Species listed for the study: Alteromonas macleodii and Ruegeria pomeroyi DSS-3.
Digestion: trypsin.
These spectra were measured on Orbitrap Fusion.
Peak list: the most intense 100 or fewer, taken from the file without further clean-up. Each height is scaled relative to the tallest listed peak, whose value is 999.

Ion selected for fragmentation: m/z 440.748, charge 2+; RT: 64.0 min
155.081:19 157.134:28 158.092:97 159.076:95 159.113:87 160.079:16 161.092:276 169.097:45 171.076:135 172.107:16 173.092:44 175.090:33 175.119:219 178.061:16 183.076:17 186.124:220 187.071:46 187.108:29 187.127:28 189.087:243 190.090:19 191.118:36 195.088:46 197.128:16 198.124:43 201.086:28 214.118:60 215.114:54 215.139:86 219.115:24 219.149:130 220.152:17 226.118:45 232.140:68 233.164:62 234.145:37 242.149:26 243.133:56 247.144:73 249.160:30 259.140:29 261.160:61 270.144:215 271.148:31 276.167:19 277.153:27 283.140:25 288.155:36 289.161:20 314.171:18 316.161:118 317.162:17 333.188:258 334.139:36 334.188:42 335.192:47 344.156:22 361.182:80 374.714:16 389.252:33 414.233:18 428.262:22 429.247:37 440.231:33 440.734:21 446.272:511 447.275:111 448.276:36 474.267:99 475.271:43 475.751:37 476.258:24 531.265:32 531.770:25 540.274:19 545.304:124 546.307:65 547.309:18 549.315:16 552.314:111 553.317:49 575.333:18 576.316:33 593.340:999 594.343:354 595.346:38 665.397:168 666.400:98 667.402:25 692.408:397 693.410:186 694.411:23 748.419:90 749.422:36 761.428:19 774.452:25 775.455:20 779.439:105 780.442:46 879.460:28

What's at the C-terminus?
R = arginine.

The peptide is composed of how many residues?
Its length is 8 residues.

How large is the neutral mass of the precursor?
Take the m/z, subtract 1.00728, multiply what remains by 2, and you get 879.481 Da.

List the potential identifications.
TSVFLTGR (prob. 0.99)

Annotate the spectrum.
[(175.119, "y1"), (232.140, "y2"), (333.188, "y3"), (446.272, "y4"), (593.340, "y5"), (692.408, "y6"), (779.439, "y7"), (189.087, "b2"), (288.155, "b3"), (158.092, "y1-NH3"), (215.114, "y2-NH3"), (316.161, "y3-NH3"), (428.262, "y4-H2O"), (429.247, "y4-NH3"), (575.333, "y5-H2O"), (576.316, "y5-NH3"), (761.428, "y7-H2O"), (171.076, "b2-H2O"), (270.144, "b3-H2O"), (161.092, "a2"), (159.076, "int(TG)"), (159.113, "int(SV-CO)"), (169.097, "int(SV-H2O)"), (187.108, "int(SV)"), (197.128, "int(LT-H2O)"), (215.139, "int(LT)"), (219.149, "int(VF-CO)"), (233.164, "int(FL-CO)"), (247.144, "int(VF)"), (261.160, "int(FL)"), (160.079, "int(TG)+i"), (190.090, "b2+i"), (220.152, "int(VF-CO)+i"), (271.148, "b3-H2O+i"), (317.162, "y3-NH3+i"), (334.188, "y3+i"), (447.275, "y4+i"), (594.343, "y5+i"), (595.346, "y5+2i"), (693.410, "y6+i"), (694.411, "y6+2i"), (780.442, "y7+i")]
Probably co-isolated: GAIEAMGDKITSK, 3+, precursor 440.90. Ions: y2 234.145, b3 242.149, y3 335.192, y4 448.276, y7 748.419, y8 879.460